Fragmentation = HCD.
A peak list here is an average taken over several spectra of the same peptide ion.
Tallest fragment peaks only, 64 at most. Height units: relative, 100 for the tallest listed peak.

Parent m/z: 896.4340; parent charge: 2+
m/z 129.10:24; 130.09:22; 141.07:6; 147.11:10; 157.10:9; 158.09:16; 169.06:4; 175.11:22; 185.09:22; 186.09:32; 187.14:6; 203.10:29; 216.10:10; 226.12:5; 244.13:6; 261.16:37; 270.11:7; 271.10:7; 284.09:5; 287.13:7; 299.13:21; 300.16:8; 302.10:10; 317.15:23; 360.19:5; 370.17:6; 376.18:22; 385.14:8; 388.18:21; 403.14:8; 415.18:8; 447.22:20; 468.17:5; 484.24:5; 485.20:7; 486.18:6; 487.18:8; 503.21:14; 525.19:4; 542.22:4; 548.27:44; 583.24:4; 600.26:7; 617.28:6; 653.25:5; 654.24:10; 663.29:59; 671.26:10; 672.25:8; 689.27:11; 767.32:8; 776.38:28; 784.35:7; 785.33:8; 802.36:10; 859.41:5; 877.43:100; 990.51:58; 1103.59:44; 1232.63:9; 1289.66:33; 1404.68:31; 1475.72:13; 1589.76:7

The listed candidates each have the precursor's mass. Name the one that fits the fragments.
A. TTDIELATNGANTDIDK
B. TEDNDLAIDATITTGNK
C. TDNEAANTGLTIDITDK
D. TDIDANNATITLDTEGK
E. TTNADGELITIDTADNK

(E)

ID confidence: confident
Assignments: 147.11 [y1], 261.16 [y2], 376.18 [y3], 447.22 [y4], 548.27 [y5], 663.29 [y6], 776.38 [y7], 877.43 [y8], 990.51 [y9], 1103.59 [y10], 1232.63 [y11], 1289.66 [y12], 1404.68 [y13], 1475.72 [y14], 1589.76 [y15], 203.10 [b2], 317.15 [b3], 388.18 [b4], 503.21 [b5], 689.27 [b7], 802.36 [b8], 129.10 [y1-H2O], 130.09 [y1-NH3], 244.13 [y2-NH3], 859.41 [y8-H2O], 185.09 [b2-H2O], 299.13 [b3-H2O], 370.17 [b4-H2O], 485.20 [b5-H2O], 486.18 [b5-NH3], 542.22 [b6-H2O], 671.26 [b7-H2O], 672.25 [b7-NH3], 784.35 [b8-H2O], 785.33 [b8-NH3], 175.11 [a2], 360.19 [a4], 158.09 [internal NA-CO], 186.09 [internal NA], 216.10 [internal TN], 284.09 [internal DGE-H2O], 287.13 [internal TNA], 300.16 [internal GEL], 302.10 [internal DGE], 403.14 [internal DTAD], 415.18 [internal DGEL]